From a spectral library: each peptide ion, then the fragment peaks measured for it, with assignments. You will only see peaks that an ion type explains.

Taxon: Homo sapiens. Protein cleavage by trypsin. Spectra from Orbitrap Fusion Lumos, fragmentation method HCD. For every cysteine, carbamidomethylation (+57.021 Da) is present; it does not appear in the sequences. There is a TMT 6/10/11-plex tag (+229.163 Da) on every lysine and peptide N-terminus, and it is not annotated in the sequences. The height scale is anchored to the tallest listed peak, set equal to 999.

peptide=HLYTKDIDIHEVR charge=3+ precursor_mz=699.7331
110.0708	175	imm(H)
175.1188	286	y1
230.1704	633	intact tag
251.1505	75	internal-IH
274.1877	636	y2
339.2350	120	a1
367.2303	347	b1
480.3163	183	b2
540.2886	75	y4
608.8609	296	b6²⁺
643.3717	67	b3
653.3750	690	y5
694.0620	90	p-NH3³⁺
722.9172	999	b8²⁺
727.9149	106	y10²⁺
768.4068	76	y6
779.4588	211	b9²⁺
809.4471	211	y11²⁺
847.9896	149	b10²⁺
865.9851	253	y12²⁺
881.4827	252	y7
912.5106	150	b11²⁺
962.0323	131	b12²⁺
996.5140	89	y8
ID confidence: almost certain, 99%

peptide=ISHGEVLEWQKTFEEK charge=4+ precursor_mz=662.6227
110.0707	79	imm(H)
120.0802	53	imm(F)
159.0911	84	imm(W)
230.1696	245	intact tag
284.1759	163	b3²⁺
312.6866	239	b4²⁺
376.2758	147	y1
377.2084	999	b5²⁺
426.7425	534	b6²⁺
430.2867	95	b2
483.2846	86	b7²⁺
505.3183	126	y2
547.8048	127	b8²⁺
567.3452	68	b3
620.3716	192	y6²⁺
624.3680	51	b4
634.3607	131	y3
675.8917	65	y7-NH3²⁺
684.4006	224	y7²⁺
725.4101	42	a5
753.4086	155	b5
777.4400	457	y8²⁺
781.4310	102	y4
832.9568	102	y9-H2O²⁺
841.9619	389	y9²⁺
852.4778	106	b6
882.4786	120	y5
898.5031	288	y10²⁺
948.0384	84	y11²⁺
965.5633	50	b7
1094.6003	74	b8
ID confidence: almost certain, 99%

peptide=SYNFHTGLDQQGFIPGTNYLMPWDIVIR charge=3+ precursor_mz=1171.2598
110.0710	155	imm(H)
120.0805	185	imm(F)
175.1189	299	y1
230.1701	227	intact tag
399.1649	178	internal-PWD
439.7224	152	b5²⁺
490.2455	221	b6²⁺
500.3555	600	y4
518.7576	247	b7²⁺
594.3085	257	b3
623.8019	148	b9-H2O²⁺
624.3068	149	b9-H2O²⁺+i
632.8119	621	b9²⁺
696.8423	432	b10²⁺
741.3757	474	b4
760.8712	372	b11²⁺
761.3723	426	b11²⁺+i
789.3817	999	b12²⁺
854.4084	211	b13-NH3²⁺
862.9136	483	b13²⁺
863.4171	684	b13²⁺+i
878.4343	454	b5
898.5165	865	y7
979.4830	165	b6
1029.5524	295	y8
1142.6376	159	y9
1143.6364	188	y9+i
1264.6035	171	b9
1265.6013	207	b9+i
1674.8550	360	y14
1675.8616	605	y14+i
ID confidence: almost certain, 99%